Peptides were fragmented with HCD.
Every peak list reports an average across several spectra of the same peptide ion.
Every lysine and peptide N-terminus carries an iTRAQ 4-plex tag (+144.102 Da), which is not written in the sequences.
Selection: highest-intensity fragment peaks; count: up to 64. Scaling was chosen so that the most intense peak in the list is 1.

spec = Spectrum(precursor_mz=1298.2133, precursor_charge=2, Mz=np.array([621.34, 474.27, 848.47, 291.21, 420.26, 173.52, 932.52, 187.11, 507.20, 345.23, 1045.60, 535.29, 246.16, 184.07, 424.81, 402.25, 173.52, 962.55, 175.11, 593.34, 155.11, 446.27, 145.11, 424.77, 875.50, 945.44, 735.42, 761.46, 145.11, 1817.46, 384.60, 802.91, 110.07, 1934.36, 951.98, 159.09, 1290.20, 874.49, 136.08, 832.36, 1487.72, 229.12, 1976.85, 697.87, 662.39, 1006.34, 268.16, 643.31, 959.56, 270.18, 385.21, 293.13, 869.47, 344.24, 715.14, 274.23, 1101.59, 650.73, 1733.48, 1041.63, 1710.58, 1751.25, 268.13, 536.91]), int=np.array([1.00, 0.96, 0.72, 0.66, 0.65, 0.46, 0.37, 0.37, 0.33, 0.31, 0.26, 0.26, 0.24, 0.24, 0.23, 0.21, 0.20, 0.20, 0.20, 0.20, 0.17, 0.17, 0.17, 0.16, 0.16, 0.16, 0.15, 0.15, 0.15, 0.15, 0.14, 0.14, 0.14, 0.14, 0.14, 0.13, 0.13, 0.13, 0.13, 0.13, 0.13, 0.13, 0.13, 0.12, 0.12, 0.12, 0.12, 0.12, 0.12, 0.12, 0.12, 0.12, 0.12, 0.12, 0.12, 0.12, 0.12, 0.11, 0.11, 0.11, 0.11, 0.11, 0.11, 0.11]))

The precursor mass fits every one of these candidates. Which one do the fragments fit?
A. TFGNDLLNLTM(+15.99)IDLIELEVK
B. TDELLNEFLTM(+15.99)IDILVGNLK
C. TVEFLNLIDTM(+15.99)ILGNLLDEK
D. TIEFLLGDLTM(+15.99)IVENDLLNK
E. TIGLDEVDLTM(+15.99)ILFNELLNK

The answer is C, TVEFLNLIDTM(+15.99)ILGNLLDEK. b and y ions that find a matching peak: 3 for A, 2 for B, 13 for C, 2 for D and 4 for E.

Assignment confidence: secure, 99%
Ion assignments: cleaved tag (145.11); internal VE (229.12); b(1) (246.16); y(1) (291.21); b(2) (345.23); y(2)-H2O (402.25); y(2) (420.26); a(3) (446.27); b(3) (474.27); y(3) (535.29); a(4) (593.34); b(4) (621.34); y(5) (761.46); b(6) (848.47); y(14) 2+ (874.49); y(6) (875.50); y(7) (932.52); y(8) (1045.60)